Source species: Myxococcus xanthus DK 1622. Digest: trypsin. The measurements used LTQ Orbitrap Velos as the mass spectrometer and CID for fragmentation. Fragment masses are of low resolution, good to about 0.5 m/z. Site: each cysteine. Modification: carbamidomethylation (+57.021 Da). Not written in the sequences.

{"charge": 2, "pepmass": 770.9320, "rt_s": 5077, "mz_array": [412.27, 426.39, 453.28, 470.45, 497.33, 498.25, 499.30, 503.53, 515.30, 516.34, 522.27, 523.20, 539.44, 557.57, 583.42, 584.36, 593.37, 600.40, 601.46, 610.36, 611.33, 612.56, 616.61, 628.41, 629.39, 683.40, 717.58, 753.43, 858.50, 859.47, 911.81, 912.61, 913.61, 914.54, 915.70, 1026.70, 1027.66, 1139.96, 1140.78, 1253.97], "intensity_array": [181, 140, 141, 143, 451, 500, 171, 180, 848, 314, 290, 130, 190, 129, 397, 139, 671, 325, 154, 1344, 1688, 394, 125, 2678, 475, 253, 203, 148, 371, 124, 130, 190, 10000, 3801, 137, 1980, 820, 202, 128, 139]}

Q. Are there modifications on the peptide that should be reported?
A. No, none.

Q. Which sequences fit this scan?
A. ASENLIPVTLELGGK
Match confidence: 0.99

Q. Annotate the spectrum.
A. 717.58 = y7, 913.61 = y9 +PV, 1026.70 = y10 +I, 1139.96 = y11 +L, 515.30 = b5, 628.41 = b6 +I, 497.33 = b5-18, 498.25 = b5-17, 610.36 = b6-18, 611.33 = b6-17, 600.40 = a6, 499.30 = b5-17 13C, 516.34 = b5 13C, 629.39 = b6 13C, 914.54 = y9 13C, 1027.66 = y10 13C, 1140.78 = y11 13C

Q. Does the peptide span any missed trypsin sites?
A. No site was missed.

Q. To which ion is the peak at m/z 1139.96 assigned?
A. mz=1139.96; ion=y11; description=the last 11 residues (LIPVTLELGGK), charge 1+